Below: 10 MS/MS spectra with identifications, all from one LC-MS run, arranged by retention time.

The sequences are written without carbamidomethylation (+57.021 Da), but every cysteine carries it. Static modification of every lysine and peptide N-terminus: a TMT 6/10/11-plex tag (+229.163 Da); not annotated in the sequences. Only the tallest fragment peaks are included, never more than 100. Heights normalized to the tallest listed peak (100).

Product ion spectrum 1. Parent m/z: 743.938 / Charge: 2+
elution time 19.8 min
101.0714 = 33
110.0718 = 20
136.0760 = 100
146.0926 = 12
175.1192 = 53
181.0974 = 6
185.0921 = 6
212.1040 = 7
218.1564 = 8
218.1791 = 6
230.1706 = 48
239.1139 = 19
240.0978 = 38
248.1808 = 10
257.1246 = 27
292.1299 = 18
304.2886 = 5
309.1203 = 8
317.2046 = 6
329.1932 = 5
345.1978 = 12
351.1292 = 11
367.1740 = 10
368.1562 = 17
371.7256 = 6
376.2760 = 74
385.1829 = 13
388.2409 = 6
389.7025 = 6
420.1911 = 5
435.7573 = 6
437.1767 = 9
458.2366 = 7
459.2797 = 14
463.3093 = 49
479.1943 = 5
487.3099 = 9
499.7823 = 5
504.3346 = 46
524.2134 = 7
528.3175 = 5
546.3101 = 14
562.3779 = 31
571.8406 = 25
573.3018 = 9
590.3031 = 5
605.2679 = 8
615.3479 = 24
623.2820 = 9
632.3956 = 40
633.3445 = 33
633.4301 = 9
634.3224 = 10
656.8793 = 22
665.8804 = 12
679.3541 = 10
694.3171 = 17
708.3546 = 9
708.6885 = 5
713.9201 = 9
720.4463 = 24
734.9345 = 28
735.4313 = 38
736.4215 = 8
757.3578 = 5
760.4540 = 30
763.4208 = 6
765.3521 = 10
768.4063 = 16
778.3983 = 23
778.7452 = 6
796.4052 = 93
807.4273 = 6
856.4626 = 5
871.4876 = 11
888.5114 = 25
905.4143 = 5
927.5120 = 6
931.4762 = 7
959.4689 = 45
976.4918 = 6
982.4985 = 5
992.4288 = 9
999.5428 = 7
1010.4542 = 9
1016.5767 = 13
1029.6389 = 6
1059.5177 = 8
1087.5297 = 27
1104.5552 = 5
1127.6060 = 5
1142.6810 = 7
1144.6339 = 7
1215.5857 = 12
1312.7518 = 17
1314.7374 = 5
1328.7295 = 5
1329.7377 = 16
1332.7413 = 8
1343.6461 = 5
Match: DVEVKPADR
Posterior probability: 90%
Explained intensity: 16%
Bond coverage: 3 of 8
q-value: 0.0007
Order taken from the database: V2-K5, P6-D8
Fragment annotation: 175.1192 -> y1 | 458.2366 -> y4 | 1142.6810 -> y8 | 571.8406 -> y8(2+) | 345.1978 -> b1 | 1029.6389 -> b5 | 1312.7518 -> b8 | 656.8793 -> b8(2+) | 317.2046 -> a1 | 734.9345 -> precursor-H2O(2+) | 230.1706 -> whole tag | 735.4313 -> precursor-H2O(2+) iso1

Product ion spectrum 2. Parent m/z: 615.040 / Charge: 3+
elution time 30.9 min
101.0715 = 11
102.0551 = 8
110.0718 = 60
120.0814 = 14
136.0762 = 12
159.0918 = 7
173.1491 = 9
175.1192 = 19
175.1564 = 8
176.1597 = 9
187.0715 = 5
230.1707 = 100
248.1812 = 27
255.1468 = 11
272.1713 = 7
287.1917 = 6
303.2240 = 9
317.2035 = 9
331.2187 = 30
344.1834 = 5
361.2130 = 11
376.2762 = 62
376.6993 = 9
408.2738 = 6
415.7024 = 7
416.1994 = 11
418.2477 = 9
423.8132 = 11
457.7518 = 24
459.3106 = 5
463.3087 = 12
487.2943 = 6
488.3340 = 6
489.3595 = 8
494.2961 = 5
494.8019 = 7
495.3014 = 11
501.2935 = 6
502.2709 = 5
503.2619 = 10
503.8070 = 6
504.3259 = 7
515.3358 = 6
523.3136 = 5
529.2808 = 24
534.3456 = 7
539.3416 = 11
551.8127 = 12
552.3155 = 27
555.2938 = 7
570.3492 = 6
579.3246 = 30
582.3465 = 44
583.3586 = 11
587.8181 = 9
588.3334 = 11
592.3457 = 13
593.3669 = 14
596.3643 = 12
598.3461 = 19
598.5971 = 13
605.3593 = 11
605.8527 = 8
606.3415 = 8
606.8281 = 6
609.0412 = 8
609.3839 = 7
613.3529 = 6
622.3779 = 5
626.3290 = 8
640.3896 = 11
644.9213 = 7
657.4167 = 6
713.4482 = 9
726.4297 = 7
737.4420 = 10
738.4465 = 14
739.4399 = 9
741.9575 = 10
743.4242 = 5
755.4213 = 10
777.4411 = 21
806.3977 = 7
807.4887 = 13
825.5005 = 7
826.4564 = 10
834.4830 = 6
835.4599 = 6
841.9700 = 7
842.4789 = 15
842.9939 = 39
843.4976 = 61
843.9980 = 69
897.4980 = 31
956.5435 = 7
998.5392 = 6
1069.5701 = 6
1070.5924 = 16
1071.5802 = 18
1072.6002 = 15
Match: MGHALEEIKK
Posterior probability: 90%
Explained intensity: 22%
Bond coverage: 7 of 9
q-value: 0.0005
Order taken from the database: L5-E6, I8-K9
Fragment annotation: 376.2762 -> y1 | 423.8132 -> y3(2+) | 488.3340 -> y4(2+) | 644.9213 -> y7(2+) | 713.4482 -> y8(2+) | 741.9575 -> y9(2+) | 361.2130 -> b1 | 555.2938 -> b3 | 626.3290 -> b4 | 609.0412 -> precursor-H2O(3+) | 102.0551 -> Imm-E | 110.0718 -> Imm-H | 230.1707 -> whole tag

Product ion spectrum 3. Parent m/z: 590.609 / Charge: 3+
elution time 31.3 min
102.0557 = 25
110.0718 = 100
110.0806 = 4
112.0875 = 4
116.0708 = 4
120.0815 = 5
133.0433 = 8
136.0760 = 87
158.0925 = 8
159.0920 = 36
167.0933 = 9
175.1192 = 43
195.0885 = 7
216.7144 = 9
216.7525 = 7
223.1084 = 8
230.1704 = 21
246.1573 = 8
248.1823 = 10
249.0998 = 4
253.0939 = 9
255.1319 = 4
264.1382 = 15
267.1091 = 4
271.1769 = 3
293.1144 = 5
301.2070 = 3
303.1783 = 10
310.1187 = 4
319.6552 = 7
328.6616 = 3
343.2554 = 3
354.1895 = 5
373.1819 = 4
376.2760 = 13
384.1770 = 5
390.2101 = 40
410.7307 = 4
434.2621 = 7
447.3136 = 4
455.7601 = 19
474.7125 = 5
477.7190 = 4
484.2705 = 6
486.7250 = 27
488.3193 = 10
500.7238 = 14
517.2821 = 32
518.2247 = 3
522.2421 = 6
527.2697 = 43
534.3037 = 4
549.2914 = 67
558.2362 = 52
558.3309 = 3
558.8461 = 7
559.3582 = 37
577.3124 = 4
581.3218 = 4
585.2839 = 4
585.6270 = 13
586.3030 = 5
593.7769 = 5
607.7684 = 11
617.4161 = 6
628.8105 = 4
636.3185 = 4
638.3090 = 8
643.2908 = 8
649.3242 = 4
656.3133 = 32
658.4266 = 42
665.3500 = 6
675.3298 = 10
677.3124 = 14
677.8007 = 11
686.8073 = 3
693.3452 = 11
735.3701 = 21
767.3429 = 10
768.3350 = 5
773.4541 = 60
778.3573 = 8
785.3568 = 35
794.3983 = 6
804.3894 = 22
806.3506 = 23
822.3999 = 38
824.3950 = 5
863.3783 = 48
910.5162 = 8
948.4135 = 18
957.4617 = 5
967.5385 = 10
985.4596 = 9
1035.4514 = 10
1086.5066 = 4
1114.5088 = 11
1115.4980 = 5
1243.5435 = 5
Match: GFDWSYEEHSGAR
Posterior probability: 99%
Explained intensity: 54%
Bond coverage: 11 of 12
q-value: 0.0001
Order taken from the database: G1-F2
Fragment annotation: 175.1192 -> y1 | 246.1573 -> y2 | 303.1783 -> y3 | 390.2101 -> y4 | 527.2697 -> y5 | 264.1382 -> y5(2+) | 656.3133 -> y6 | 328.6616 -> y6(2+) | 785.3568 -> y7 | 948.4135 -> y8 | 474.7125 -> y8(2+) | 1035.4514 -> y9 | 518.2247 -> y9(2+) | 434.2621 -> b2 | 549.2914 -> b3 | 735.3701 -> b4 | 822.3999 -> b5 | 985.4596 -> b6 | 1114.5088 -> b7 | 1243.5435 -> b8 | 158.0925 -> y1-NH3 | 373.1819 -> y4-NH3 | 255.1319 -> y5-H2O(2+) | 638.3090 -> y6-H2O | 319.6552 -> y6-H2O(2+) | 767.3429 -> y7-H2O | 768.3350 -> y7-NH3 | 384.1770 -> y7-H2O(2+) | 804.3894 -> b5-H2O | 1086.5066 -> a7 | 249.0998 -> EH-H2O internal | 267.1091 -> EH internal | 293.1144 -> YE internal | 102.0557 -> Imm-E | 110.0718 -> Imm-H | 112.0875 -> Imm-R-NH3 | 120.0815 -> Imm-F | 136.0760 -> Imm-Y | 159.0920 -> Imm-W | 230.1704 -> whole tag

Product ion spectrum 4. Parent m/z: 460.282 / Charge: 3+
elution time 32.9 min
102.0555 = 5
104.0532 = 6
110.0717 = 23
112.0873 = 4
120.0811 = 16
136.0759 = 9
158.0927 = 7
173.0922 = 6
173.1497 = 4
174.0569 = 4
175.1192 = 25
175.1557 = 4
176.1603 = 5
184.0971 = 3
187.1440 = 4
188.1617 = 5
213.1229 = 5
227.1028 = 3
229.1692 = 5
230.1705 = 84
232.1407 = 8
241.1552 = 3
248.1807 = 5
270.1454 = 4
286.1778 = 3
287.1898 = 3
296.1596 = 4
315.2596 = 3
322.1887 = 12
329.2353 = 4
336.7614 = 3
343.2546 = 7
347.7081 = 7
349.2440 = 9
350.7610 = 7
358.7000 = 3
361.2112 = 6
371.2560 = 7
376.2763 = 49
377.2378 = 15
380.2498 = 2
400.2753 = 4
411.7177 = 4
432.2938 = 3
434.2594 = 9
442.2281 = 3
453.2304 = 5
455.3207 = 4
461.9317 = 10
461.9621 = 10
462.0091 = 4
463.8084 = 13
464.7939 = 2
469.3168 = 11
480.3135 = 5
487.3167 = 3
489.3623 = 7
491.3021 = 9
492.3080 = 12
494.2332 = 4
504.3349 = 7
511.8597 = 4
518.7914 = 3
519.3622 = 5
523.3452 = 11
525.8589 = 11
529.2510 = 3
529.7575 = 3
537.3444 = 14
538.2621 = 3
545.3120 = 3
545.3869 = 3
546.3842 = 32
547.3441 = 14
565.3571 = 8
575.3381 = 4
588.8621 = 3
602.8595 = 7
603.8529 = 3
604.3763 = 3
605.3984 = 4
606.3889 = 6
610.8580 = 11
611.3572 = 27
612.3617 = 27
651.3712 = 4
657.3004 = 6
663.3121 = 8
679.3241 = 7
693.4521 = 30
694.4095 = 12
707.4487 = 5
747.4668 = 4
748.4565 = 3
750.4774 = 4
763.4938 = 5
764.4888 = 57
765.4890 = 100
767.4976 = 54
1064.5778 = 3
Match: LKPEFMR
Posterior probability: 90%
Explained intensity: 21%
Bond coverage: 5 of 6
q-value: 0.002
Order taken from the database: P3-E4
Fragment annotation: 175.1192 -> y1 | 453.2304 -> y3 | 679.3241 -> y5 | 518.7914 -> y6(2+) | 343.2546 -> b1 | 350.7610 -> b2(2+) | 463.8084 -> b4(2+) | 537.3444 -> b5(2+) | 602.8595 -> b6(2+) | 158.0927 -> y1-NH3 | 315.2596 -> a1 | 102.0555 -> Imm-E | 104.0532 -> Imm-M | 112.0873 -> Imm-R-NH3 | 120.0811 -> Imm-F | 230.1705 -> whole tag

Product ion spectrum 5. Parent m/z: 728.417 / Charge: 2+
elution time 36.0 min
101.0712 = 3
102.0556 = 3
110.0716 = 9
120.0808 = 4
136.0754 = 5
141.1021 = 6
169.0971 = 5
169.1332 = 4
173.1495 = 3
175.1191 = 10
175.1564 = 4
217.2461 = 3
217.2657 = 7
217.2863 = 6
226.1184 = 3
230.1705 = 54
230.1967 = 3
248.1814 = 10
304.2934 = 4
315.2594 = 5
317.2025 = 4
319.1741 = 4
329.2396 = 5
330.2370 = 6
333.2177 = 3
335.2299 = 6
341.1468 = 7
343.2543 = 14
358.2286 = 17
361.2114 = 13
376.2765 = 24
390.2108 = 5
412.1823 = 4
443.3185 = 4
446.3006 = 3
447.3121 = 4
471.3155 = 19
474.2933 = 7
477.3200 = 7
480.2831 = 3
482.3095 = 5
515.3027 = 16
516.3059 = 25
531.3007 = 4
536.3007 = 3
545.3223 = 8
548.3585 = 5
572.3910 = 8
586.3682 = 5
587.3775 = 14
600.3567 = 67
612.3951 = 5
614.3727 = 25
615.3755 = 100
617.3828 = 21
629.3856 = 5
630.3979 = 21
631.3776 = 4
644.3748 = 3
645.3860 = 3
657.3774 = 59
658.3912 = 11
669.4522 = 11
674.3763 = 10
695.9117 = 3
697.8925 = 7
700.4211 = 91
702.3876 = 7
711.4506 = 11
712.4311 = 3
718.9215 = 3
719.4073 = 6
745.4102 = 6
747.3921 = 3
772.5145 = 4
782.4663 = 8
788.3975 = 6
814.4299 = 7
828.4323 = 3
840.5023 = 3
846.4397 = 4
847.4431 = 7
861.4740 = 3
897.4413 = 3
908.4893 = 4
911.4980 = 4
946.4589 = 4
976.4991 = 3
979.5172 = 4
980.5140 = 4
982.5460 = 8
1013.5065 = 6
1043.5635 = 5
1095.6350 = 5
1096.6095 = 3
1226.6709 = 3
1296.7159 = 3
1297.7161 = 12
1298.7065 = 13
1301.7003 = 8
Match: MIAEAYATK
Posterior probability: 90%
Explained intensity: 19%
Bond coverage: 8 of 8
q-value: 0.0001
Order taken from the database: none
Fragment annotation: 376.2765 -> y1 | 477.3200 -> y2 | 548.3585 -> y3 | 782.4663 -> y5 | 911.4980 -> y6 | 982.5460 -> y7 | 1095.6350 -> y8 | 361.2114 -> b1 | 474.2933 -> b2 | 545.3223 -> b3 | 674.3763 -> b4 | 745.4102 -> b5 | 908.4893 -> b6 | 979.5172 -> b7 | 333.2177 -> a1 | 446.3006 -> a2 | 719.4073 -> precursor-H2O(2+) | 102.0556 -> Imm-E | 136.0754 -> Imm-Y | 230.1705 -> whole tag | 980.5140 -> b7 iso1

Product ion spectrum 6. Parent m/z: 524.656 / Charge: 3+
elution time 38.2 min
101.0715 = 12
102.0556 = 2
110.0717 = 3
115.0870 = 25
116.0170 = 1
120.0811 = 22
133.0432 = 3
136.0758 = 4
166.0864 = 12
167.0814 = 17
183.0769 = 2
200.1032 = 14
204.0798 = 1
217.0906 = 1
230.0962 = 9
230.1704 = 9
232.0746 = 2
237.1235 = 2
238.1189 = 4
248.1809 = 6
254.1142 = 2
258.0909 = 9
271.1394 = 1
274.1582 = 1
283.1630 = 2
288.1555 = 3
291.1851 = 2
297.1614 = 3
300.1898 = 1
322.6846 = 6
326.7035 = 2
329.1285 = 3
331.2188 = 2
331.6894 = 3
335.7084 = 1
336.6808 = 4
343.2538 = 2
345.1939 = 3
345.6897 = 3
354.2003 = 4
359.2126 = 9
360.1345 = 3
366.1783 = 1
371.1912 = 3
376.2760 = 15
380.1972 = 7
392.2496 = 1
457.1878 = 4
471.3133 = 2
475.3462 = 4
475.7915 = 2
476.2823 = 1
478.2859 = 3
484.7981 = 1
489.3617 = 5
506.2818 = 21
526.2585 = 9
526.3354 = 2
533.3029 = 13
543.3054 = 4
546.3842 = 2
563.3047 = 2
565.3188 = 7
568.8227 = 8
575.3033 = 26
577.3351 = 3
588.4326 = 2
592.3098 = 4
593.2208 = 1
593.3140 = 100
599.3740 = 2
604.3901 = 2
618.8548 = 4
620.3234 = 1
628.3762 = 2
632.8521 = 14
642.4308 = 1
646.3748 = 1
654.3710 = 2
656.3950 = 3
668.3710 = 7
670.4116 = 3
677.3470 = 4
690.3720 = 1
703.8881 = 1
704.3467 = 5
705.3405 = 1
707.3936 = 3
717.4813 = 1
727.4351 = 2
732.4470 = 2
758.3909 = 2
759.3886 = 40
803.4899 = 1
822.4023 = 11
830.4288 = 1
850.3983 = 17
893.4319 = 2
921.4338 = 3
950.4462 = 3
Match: LQQQLQDIK
Posterior probability: 90%
Explained intensity: 9%
Bond coverage: 8 of 8
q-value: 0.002
Order taken from the database: none
Fragment annotation: 376.2760 -> y1 | 489.3617 -> y2 | 604.3901 -> y3 | 732.4470 -> y4 | 343.2538 -> b1 | 471.3133 -> b2 | 599.3740 -> b3 | 727.4351 -> b4 | 101.0715 -> Imm-Q | 230.1704 -> whole tag

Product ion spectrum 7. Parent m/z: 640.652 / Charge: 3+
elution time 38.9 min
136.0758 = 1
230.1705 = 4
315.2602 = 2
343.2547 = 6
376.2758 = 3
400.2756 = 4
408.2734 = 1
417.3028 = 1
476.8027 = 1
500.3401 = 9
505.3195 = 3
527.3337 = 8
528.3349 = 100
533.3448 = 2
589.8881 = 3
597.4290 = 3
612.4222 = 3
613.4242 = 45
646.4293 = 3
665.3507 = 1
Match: CEPGWEGPLCEK
Posterior probability: 90%
Explained intensity: 5%
Bond coverage: 3 of 11
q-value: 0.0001
Order taken from the database: C1-L9
Fragment annotation: 376.2758 -> y1 | 505.3195 -> y2 | 665.3507 -> y3 | 230.1705 -> whole tag

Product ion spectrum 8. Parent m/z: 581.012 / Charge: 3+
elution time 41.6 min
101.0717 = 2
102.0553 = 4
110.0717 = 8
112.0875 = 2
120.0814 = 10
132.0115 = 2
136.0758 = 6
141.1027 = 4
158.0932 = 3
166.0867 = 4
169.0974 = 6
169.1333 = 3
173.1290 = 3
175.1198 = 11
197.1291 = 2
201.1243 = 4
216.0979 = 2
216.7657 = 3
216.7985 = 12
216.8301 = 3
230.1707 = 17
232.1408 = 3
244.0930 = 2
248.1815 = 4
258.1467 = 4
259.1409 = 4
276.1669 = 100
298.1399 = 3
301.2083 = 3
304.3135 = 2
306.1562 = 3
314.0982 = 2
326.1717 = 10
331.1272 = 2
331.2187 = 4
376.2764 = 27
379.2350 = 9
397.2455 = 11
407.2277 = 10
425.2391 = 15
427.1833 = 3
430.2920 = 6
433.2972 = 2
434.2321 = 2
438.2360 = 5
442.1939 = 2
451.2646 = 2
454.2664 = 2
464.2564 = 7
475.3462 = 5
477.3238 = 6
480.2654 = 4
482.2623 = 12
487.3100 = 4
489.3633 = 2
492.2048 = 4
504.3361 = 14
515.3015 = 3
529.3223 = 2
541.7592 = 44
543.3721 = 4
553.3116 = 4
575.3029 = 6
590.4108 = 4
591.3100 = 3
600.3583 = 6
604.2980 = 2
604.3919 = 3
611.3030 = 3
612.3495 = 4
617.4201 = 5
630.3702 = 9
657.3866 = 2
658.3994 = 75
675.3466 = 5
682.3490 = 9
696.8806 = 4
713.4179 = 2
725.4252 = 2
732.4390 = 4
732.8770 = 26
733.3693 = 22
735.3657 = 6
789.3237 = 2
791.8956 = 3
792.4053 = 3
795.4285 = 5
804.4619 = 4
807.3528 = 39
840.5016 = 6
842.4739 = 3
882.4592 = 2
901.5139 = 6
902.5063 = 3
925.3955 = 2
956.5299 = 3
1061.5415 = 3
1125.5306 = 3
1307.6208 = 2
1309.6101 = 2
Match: DIATPIPAEEVK
Posterior probability: 90%
Explained intensity: 12%
Bond coverage: 7 of 11
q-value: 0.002
Order taken from the database: D1-A3, P5-I6, A8-E9
Fragment annotation: 376.2764 -> y1 | 475.3462 -> y2 | 604.3919 -> y3 | 804.4619 -> y5 | 901.5139 -> y6 | 451.2646 -> y6(2+) | 529.3223 -> b3 | 630.3702 -> b4 | 840.5016 -> b6 | 612.3495 -> b4-H2O | 430.2920 -> a2 | 102.0553 -> Imm-E | 230.1707 -> whole tag

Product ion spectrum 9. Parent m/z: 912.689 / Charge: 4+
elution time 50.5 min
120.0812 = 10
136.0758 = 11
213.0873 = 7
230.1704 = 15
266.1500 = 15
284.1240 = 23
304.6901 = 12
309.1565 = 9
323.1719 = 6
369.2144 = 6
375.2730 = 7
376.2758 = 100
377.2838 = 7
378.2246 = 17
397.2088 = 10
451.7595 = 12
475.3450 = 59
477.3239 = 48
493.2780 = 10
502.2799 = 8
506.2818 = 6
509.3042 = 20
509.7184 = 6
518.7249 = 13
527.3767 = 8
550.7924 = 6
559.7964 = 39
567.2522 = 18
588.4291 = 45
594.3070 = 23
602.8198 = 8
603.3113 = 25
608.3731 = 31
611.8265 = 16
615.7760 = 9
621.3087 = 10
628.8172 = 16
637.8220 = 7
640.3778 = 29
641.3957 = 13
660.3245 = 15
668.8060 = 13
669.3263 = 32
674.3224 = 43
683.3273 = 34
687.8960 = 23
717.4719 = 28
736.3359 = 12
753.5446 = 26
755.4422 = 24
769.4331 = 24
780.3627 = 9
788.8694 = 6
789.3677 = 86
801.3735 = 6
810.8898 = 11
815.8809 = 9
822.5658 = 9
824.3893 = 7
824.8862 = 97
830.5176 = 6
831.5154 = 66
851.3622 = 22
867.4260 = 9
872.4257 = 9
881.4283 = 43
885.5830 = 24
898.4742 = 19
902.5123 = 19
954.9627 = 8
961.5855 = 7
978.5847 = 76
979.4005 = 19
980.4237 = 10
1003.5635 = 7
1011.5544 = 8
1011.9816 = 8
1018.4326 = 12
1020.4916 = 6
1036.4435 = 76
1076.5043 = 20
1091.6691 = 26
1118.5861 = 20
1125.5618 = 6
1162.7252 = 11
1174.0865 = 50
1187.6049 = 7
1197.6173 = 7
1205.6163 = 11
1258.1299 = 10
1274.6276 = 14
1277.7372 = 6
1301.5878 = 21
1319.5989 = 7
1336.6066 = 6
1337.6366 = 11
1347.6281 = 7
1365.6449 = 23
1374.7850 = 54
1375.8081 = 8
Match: FEDDDQGPPAPPNPFSHLMEGELEEYTK
Posterior probability: 99%
Explained intensity: 24%
Bond coverage: 14 of 27
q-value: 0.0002
Order taken from the database: F1-E2, Q6-G7, P9-A10, P12-E20, G21-E22, E25-Y26
Fragment annotation: 376.2758 -> y1 | 477.3239 -> y2 | 769.4331 -> y4 | 898.4742 -> y5 | 1011.5544 -> y6 | 1197.6173 -> y8 | 1125.5618 -> y17(2+) | 1174.0865 -> y18(2+) | 1258.1299 -> y20(2+) | 506.2818 -> b2 | 621.3087 -> b3 | 736.3359 -> b4 | 851.3622 -> b5 | 1036.4435 -> b7 | 1301.5878 -> b10 | 1018.4326 -> b7-H2O | 266.1500 -> PPA internal | 309.1565 -> PPN internal | 323.1719 -> GPPA internal | 120.0812 -> Imm-F | 136.0758 -> Imm-Y | 230.1704 -> whole tag

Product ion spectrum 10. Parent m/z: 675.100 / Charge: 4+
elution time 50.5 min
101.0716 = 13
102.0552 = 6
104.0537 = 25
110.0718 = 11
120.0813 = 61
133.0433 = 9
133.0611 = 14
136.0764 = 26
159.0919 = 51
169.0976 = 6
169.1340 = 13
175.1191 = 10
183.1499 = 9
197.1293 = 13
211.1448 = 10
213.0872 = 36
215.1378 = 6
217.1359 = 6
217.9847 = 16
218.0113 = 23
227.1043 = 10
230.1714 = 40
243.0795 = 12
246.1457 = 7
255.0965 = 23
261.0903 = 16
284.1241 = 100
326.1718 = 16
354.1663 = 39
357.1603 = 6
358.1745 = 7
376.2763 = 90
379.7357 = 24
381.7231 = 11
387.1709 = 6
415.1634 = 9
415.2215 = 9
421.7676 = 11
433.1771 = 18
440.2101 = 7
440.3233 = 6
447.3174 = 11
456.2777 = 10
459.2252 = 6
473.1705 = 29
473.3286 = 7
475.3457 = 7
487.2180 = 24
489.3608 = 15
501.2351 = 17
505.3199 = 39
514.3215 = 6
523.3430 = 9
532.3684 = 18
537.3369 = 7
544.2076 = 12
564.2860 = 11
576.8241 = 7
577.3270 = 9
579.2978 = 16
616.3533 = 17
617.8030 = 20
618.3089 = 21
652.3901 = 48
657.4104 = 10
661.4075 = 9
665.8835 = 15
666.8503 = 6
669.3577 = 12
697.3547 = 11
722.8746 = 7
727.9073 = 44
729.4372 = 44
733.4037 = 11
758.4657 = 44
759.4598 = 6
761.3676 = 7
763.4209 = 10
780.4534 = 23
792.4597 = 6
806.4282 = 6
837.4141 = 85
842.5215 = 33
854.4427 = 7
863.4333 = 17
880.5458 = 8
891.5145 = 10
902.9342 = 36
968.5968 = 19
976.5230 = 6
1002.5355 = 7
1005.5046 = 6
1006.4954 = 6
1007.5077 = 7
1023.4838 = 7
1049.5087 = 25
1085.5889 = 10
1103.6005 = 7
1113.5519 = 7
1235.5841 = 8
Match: FSDTRPWDPLNDMIQFEK
Posterior probability: 99%
Explained intensity: 35%
Bond coverage: 9 of 17
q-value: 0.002
Order taken from the database: F1-D3, T4-D8, P9-L10, N11-D12
Fragment annotation: 376.2763 -> y1 | 505.3199 -> y2 | 652.3901 -> y3 | 780.4534 -> y4 | 579.2978 -> b3 | 617.8030 -> b8(2+) | 722.8746 -> b10(2+) | 837.4141 -> b12(2+) | 902.9342 -> b13(2+) | 763.4209 -> y4-NH3 | 381.7231 -> y4-H2O(2+) | 618.3089 -> y8-H2O(2+) | 326.1718 -> DPL internal | 101.0716 -> Imm-Q | 102.0552 -> Imm-E | 104.0537 -> Imm-M | 120.0813 -> Imm-F | 159.0919 -> Imm-W | 230.1714 -> whole tag

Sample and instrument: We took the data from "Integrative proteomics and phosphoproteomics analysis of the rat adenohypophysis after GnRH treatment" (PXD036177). Taxon: Rattus norvegicus. Protease: trypsin. Instrument: Q Exactive HF (fragmentation by HCD).